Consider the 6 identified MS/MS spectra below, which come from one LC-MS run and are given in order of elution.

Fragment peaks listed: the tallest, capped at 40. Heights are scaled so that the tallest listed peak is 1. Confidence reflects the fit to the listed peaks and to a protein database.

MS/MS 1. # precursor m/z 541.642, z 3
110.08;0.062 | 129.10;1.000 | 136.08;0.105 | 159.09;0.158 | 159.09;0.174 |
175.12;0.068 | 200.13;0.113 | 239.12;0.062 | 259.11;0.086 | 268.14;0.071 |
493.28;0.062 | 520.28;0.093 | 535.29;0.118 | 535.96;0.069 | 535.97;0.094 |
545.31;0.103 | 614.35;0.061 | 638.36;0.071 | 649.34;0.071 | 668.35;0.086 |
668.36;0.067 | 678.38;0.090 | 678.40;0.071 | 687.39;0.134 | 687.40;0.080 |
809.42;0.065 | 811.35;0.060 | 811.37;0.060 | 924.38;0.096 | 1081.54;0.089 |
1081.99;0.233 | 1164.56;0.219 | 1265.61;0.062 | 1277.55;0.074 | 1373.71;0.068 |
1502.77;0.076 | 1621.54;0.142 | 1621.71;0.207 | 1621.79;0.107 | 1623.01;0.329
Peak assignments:
m/z 175.12: y1
m/z 268.14: b2
m/z 493.28: y9++
m/z 535.96: prec-NH3+++
m/z 545.31: y4
m/z 614.35: y11++
m/z 638.36: b5
m/z 668.36: b12++
m/z 678.38: y12++
m/z 687.39: y6
Candidate: (pyro)-QRKLEAARAAEQLR
Posterior probability: 99%
Chemical formula: C68H119N25O21 | From protein: HLA class I histocompatibility antigen, C alpha chain (HLA-C, P10321)

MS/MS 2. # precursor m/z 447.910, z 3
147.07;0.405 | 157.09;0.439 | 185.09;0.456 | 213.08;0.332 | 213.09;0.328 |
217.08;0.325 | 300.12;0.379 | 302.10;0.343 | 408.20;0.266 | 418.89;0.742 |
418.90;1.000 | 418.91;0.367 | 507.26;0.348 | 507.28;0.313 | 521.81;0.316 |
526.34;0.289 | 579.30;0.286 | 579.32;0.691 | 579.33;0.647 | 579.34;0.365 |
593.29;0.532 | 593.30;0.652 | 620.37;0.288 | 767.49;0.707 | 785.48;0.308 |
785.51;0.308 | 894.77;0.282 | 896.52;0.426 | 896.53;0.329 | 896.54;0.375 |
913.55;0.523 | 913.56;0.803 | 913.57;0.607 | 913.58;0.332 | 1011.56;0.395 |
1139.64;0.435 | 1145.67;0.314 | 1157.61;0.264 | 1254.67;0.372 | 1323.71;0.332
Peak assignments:
m/z 147.07: y1
m/z 157.09: a2
m/z 185.09: b2
m/z 300.12: b3
m/z 418.89: y12+++
m/z 521.81: y10++
m/z 579.32: y11++
m/z 785.51: y7
m/z 896.53: y9-NH3
m/z 913.56: y9
m/z 1139.64: y11-H2O
m/z 1157.61: y11
m/z 1254.67: y12
Candidate: SPDEGALVRAAKQ
Posterior probability: 99%
Chemical formula: C56H96N18O20 | From protein: Phospholipid-transporting ATPase IA (ATP8A1, Q9Y2Q0)

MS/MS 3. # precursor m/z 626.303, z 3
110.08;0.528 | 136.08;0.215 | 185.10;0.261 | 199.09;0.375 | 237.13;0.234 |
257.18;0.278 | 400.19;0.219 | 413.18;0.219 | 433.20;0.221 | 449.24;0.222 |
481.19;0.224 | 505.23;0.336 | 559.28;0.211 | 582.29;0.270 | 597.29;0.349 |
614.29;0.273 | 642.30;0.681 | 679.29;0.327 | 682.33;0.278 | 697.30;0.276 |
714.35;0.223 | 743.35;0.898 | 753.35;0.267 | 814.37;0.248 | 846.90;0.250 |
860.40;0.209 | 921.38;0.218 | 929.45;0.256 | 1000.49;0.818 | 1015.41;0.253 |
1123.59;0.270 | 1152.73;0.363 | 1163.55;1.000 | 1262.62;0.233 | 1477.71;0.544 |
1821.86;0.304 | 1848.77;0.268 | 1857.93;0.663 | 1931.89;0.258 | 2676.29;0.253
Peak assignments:
m/z 185.10: b2
m/z 400.19: b4
m/z 505.23: y4
m/z 582.29: y10++
m/z 597.29: y16+++
m/z 642.30: y5
m/z 682.33: y12++
m/z 714.35: b7
m/z 743.35: y6
m/z 846.90: y15++
m/z 860.40: b8-NH3
m/z 929.45: y8
m/z 1000.49: y9
m/z 1163.55: y10
m/z 1262.62: y11
m/z 1477.71: y13
Candidate: SPTNNTVYASVTHSNRE
Posterior probability: 99%
Chemical formula: C77H121N25O30 | From protein: SLAM family member 6 (SLAMF6, Q96DU3)

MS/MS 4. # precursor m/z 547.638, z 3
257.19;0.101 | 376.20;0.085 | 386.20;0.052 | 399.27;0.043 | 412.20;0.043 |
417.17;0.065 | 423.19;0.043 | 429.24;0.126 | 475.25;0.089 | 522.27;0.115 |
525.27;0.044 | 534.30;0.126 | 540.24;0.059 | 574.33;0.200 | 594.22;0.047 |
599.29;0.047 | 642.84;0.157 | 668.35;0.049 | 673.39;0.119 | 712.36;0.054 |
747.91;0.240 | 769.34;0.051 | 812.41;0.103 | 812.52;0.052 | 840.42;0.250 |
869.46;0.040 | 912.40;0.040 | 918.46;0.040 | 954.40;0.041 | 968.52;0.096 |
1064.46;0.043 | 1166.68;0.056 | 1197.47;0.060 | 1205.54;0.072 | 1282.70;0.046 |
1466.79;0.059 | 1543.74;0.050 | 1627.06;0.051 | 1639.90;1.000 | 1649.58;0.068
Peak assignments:
m/z 376.20: y4
m/z 412.20: b8-NH3++
m/z 475.25: y5
m/z 534.30: b10++
m/z 574.33: y6
m/z 668.35: b13-NH3++
m/z 673.39: y7
m/z 712.36: b6
m/z 840.42: b8
m/z 968.52: b9
m/z 1166.68: b11
m/z 1466.79: b15
Candidate: DRPELTGAKVVVSGGR
Posterior probability: 90%
Chemical formula: C69H121N23O23 | From protein: Electron transfer flavoprotein subunit alpha, mitochondrial (ETFA, P13804)

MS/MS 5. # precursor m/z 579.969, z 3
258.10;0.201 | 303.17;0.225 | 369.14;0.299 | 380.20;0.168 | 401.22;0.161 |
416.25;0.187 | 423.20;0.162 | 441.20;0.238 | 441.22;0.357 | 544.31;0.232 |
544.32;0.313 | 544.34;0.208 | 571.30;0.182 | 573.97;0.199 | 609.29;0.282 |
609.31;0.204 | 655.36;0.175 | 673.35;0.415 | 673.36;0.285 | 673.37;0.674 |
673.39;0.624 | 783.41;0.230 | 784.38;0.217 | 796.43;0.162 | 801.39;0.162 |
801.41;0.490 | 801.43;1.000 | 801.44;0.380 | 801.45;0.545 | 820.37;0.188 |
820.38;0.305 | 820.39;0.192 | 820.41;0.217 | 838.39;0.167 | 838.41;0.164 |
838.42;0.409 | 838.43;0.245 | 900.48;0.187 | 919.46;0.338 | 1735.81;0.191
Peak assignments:
m/z 303.17: y2
m/z 401.22: y6++
m/z 416.25: y3
m/z 423.20: b5-H2O
m/z 441.20: b5
m/z 544.32: y4
m/z 573.97: prec-H2O+++
m/z 609.29: b7
m/z 655.36: y5-H2O
m/z 673.37: y5
m/z 783.41: y6-H2O
m/z 784.38: y6-NH3
m/z 796.43: b16++
m/z 801.43: y6
m/z 820.39: b10-H2O
m/z 838.41: b10
m/z 900.48: y7
m/z 919.46: b11-H2O
Candidate: SPGAQPAGATVQEQLRQ
Posterior probability: 99%
Chemical formula: C72H120N24O26 | From protein: 5'-3' exonuclease PLD4 (PLD4, Q96BZ4)

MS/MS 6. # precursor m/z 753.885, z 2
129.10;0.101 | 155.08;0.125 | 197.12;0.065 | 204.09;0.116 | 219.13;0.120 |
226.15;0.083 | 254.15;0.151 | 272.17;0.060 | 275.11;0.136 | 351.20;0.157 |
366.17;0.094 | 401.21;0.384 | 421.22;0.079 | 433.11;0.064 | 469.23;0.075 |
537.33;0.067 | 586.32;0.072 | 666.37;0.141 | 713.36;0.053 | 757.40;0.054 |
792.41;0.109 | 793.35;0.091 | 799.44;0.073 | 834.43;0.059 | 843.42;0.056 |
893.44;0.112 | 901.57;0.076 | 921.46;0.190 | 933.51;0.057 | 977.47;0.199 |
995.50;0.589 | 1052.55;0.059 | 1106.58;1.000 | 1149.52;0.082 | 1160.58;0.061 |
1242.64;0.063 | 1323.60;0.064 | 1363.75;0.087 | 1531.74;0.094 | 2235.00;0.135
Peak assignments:
m/z 254.15: internal PGV
m/z 401.21: y4
m/z 586.32: y6
m/z 792.41: b8
m/z 843.42: y9
m/z 921.46: b9
m/z 1106.58: b11
m/z 1242.64: b13-H2O
Candidate: (pyro)-QPGLERGAEGKPGVE
Posterior probability: 90%
Chemical formula: C64H103N19O23 | From protein: Next to BRCA1 gene 1 protein (NBR1, Q14596)

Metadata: The biological source of the sample is Homo sapiens. Digestion: none; peptides measured without protease treatment. For these measurements the instrument was TripleTOF 5600.